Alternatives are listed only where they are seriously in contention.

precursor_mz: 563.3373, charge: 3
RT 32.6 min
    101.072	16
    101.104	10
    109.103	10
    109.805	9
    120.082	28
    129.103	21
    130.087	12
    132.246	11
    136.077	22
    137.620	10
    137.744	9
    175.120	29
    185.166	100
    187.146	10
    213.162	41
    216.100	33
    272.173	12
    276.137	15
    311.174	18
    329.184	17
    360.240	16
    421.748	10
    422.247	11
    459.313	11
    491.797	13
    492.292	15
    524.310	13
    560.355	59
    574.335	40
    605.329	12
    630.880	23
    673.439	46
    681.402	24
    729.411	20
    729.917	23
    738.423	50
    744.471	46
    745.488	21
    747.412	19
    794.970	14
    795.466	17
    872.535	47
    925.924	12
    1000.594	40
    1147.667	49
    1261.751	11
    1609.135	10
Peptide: VLNTLFQQAITVGKR (0.99)
Modifications: none
Calculated monoisotopic mass: 1686.9781 Da
Share of listed intensity explained: 78%
Neutral mass: 1686.990 Da
Residues the ladder does not order: G13-K14
Ion assignments: 185.166: a2, 560.355: y5, 738.423: y13^2, 1147.667: y10, 872.535: y8, 673.439: y6, 744.471: y7, 213.162: b2, 574.335: y10^2, 1000.594: y9, 216.100: int NT, 175.120: y1, 120.082: immonium F, 681.402: y12^2, 630.880: y11^2, 729.917: y13-NH3^2, 729.411: y13-H2O^2, 311.174: int LNT-H2O, 795.466: y14^2 M+1, 329.184: int LNT, 101.072: immonium Q, 360.240: y3, 276.137: int FQ, 492.292: y9-NH3^2, 794.970: y14^2, 491.797: y9-H2O^2, 524.310: b5-NH3, 459.313: y4

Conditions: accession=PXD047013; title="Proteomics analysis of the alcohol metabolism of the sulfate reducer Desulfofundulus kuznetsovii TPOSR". organism=Desulfofundulus sp. TPOSR. Experimental condition: strain: TPOSR (DSM 110707); genome: GCF_011393055.1; material: cells; treatment: lactate (20 mM) as electron donor; time: mid-exponential phase. The sample was digested using trypsin. MS2 spectra: HCD, acquired on Orbitrap Exploris 480.